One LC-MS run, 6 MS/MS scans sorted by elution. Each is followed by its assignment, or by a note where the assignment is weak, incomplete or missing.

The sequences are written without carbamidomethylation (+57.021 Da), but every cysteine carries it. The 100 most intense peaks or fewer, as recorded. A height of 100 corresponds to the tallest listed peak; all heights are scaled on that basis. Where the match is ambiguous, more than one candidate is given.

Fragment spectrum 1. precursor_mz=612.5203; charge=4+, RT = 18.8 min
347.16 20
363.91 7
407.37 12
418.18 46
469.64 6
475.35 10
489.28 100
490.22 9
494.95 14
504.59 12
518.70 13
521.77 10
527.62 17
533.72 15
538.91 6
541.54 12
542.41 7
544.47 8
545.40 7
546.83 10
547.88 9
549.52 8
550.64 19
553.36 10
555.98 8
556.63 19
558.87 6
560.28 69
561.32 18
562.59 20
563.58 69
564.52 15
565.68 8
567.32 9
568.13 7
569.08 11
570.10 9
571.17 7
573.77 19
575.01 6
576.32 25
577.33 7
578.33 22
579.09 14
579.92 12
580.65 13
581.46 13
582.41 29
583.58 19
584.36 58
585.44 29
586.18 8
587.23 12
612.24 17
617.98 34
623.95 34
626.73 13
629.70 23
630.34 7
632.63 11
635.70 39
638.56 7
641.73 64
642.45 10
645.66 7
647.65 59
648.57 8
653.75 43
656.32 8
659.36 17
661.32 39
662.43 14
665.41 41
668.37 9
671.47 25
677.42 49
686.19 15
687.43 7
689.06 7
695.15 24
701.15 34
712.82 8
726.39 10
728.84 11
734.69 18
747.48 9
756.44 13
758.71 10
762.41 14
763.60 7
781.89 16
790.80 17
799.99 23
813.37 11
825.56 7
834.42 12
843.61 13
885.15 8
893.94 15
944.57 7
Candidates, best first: no confident match

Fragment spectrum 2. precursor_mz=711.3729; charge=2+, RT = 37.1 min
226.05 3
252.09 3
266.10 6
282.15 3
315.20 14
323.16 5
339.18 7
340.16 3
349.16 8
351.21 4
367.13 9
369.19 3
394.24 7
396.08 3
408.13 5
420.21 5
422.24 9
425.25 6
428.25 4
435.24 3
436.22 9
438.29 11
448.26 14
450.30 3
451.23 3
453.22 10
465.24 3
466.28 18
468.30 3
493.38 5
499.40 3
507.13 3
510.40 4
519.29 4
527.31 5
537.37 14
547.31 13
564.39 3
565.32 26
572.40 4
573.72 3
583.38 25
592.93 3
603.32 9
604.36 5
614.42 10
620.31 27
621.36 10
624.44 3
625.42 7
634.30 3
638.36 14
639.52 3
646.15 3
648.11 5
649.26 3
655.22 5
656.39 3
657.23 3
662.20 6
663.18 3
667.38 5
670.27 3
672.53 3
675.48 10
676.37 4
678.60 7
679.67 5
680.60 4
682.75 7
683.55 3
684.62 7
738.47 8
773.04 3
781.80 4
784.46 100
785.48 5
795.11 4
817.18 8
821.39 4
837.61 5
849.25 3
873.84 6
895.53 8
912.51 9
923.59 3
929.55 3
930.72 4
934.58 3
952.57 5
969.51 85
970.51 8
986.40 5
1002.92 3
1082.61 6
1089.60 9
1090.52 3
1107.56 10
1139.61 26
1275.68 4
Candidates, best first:
  GPQGLGQPS[+27.9949]GSLPAK (favoured, 80%)
  GPQGLGQPSGS[+27.9949]LPAK (outside chance, 10%)
Peak assignments for the first candidate: 266.10 = b3-NH3, 315.20 = y3, 323.16 = b4-NH3, 425.25 = a5, 428.25 = y4, 435.24 = b5-H2O, 436.22 = b5-NH3, 453.22 = b5, 510.40 = b6, 572.40 = y6, 620.31 = b7-H2O, 621.36 = b7-H2O isotope, 638.36 = b7, 639.52 = b7 isotope, 784.46 = y8, 785.48 = y8 isotope, 912.51 = y9, 969.51 = y10, 970.51 = y10 isotope, 1082.61 = y11, 1089.60 = b12-H2O, 1107.56 = b12, 1139.61 = y12, 1275.68 = b14

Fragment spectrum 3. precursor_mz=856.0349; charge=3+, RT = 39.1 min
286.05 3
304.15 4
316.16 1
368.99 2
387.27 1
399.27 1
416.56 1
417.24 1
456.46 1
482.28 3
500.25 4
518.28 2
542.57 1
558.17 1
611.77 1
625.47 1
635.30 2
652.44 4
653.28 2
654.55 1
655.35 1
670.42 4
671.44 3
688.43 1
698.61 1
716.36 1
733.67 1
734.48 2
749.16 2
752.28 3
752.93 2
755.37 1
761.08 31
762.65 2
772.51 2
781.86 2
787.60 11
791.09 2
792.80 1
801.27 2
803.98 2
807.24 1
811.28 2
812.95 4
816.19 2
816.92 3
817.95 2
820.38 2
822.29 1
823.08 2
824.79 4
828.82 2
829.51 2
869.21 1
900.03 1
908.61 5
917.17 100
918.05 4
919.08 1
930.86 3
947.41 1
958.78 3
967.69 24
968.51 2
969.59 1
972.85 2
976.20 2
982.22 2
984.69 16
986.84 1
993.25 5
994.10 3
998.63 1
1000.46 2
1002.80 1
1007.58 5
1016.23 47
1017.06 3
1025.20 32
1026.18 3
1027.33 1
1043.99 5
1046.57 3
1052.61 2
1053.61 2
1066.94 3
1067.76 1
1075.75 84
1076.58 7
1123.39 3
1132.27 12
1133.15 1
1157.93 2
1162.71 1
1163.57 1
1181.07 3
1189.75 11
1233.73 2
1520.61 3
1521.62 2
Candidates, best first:
  TSDLTS[+27.9949]TPSQPNFNTCTQCHNK (probable, 85%)
  TSDLTST[+27.9949]PSQPNFNTCTQCHNK (outside chance, 5%)
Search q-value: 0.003
Peak assignments for the first candidate: 286.05 = b3-H2O, 304.15 = b3, 500.25 = b5-H2O, 518.28 = b5, 761.08 = y12^2+, 787.60 = y6 or y20-H2O^3+, 824.79 = y13^2+, 917.17 = y15^2+, 967.69 = y16^2+, 1016.23 = y17-H2O^2+, 1025.20 = y17^2+, 1046.57 = b10, 1075.75 = y18^2+, 1132.27 = y19^2+, 1189.75 = y20^2+, 1520.61 = y12, 1521.62 = y12 isotope

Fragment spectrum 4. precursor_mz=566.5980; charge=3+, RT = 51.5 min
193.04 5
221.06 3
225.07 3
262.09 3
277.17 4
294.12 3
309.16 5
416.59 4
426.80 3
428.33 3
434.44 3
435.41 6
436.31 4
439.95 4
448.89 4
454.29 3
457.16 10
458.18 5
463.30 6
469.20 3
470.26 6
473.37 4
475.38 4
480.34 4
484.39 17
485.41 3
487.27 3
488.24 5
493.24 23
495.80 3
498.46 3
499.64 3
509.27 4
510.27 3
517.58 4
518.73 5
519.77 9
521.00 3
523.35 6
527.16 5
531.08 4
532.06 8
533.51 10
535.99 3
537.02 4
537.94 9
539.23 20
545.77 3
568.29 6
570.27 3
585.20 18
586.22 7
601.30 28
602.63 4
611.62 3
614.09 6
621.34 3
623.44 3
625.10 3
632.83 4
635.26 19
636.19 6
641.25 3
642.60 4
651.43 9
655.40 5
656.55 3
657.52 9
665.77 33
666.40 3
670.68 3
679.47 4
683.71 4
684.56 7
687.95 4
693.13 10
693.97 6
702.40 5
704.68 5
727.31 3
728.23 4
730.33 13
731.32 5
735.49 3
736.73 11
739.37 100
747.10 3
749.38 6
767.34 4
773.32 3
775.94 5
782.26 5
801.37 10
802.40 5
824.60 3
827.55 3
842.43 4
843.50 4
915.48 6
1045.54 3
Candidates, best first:
  RTETM[+15.9949]FNACLYFK as its M+1 isotope (secure, 99%)
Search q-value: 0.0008
Peak assignments: 294.12 = y2, 457.16 = y3, 484.39 = b8^2+, 488.24 = b4, 532.06 = y8^2+, 570.27 = y4, 635.26 = b5, 636.19 = b5 isotope, 693.13 = b11-H2O^2+, 730.33 = y5, 731.32 = y5 isotope, 782.26 = b6, 801.37 = y6, 802.40 = y6 isotope, 915.48 = y7

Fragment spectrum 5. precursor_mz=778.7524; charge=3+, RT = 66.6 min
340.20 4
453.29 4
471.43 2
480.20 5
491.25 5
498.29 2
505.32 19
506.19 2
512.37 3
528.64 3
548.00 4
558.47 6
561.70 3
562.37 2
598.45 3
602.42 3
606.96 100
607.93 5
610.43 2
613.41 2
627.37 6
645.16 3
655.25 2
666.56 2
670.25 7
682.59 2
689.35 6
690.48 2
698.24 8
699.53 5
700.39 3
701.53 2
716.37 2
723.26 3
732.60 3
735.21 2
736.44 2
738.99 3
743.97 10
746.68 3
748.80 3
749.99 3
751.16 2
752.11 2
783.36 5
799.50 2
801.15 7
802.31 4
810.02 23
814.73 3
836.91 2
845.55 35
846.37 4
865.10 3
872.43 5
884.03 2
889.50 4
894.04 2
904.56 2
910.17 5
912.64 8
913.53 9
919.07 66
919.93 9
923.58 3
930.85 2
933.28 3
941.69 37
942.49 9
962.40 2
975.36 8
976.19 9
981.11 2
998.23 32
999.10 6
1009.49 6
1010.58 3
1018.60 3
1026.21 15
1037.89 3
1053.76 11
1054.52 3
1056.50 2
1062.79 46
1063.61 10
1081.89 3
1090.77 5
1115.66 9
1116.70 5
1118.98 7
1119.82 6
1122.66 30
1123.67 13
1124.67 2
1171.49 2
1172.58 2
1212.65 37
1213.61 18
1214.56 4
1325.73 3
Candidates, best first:
  PLEIGYQAHLPPESLSQLVSR (secure, 99%)
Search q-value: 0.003
Peak assignments: 340.20 = b3, 453.29 = b4, 505.32 = b9^2+, 558.47 = y10^2+, 602.42 = y5, 606.96 = y11^2+, 689.35 = y6, 690.48 = y6 isotope, 889.50 = y8, 941.69 = y17^2+, 998.23 = y18^2+, 1009.49 = b9, 1010.58 = b9 isotope, 1018.60 = y9, 1053.76 = y19-H2O^2+, 1062.79 = y19^2+, 1115.66 = y10, 1116.70 = y10 isotope, 1122.66 = b10, 1123.67 = b10 isotope, 1212.65 = y11, 1213.61 = y11 isotope, 1325.73 = y12

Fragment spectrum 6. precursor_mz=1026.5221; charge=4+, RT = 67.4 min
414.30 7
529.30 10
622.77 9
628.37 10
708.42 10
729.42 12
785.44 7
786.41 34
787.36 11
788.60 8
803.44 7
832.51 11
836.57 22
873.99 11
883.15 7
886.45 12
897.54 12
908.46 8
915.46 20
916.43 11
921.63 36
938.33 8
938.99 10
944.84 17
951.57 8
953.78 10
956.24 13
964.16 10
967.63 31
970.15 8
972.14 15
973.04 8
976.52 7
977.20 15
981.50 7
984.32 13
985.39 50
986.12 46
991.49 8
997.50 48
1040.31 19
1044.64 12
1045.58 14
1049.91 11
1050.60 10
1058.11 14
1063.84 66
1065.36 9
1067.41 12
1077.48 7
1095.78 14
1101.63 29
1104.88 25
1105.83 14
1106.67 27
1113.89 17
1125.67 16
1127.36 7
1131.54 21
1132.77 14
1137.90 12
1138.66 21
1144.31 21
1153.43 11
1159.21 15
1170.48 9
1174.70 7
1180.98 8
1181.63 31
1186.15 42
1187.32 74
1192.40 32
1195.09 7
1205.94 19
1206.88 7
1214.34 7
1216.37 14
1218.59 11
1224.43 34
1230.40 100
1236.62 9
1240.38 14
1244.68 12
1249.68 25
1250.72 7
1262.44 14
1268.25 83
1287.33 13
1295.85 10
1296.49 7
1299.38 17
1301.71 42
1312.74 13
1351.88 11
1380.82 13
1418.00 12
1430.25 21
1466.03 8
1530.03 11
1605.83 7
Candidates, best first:
  VTTLEEQLAGAHQQVSALQQ[+0.9840]GAGIRDGVAEEEGTVDLGPK (uncertain, 45%)
  VTTLEEQLAGAHQQVSALQ[+0.9840]QGAGIRDGVAEEEGTVDLGPK (outside chance, 25%)
  VTTLEEQLAGAHQQVSALQQGAGIRDGVAEEEGTVDLGPK as its M+1 isotope (outside chance, 10%)
Peak assignments for the first candidate: 414.30 = y4, 529.30 = y5, 622.77 = y12^2+, 628.37 = y6, 729.42 = y7, 786.41 = y8, 787.36 = y8 isotope, 803.44 = b15^2+, 836.57 = y16^2+, 897.54 = y9-H2O or b8-NH3, 915.46 = y9, 916.43 = y9 isotope, 921.63 = y18^2+, 938.99 = b18^2+, 976.52 = y20-H2O^2+, 985.39 = y20^2+ or b9, 997.50 = y29^3+, 1044.64 = y10, 1049.91 = y21^2+, 1063.84 = b31^3+ or y32^3+, 1067.41 = b20^2+, 1131.54 = b22^2+, 1170.48 = y23^2+, 1187.32 = y35^3+, 1192.40 = b35^3+, 1205.94 = y24^2+, 1230.40 = y36^3+, 1244.68 = y12, 1249.68 = y25^2+, 1268.25 = y37^3+ or b37^3+, 1299.38 = y26^2+, 1301.71 = y38^3+, 1380.82 = b27^2+, 1430.25 = b28^2+, 1466.03 = b29^2+, 1605.83 = b15

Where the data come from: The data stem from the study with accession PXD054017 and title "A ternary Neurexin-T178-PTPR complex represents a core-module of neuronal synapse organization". Species in the dataset: Mus musculus and Rattus norvegicus. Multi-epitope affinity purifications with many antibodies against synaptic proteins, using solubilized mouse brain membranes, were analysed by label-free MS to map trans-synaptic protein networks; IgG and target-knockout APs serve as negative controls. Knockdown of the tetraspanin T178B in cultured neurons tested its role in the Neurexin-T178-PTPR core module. The sample: material: brain membrane fraction; treatment: affinity purification with anti-NRX1A; method: Orbitrap Elite, CID top10. Peptides were generated by digestion with trypsin. For these spectra the fragmentation method was CID. Fragment tolerance: 0.5 m/z.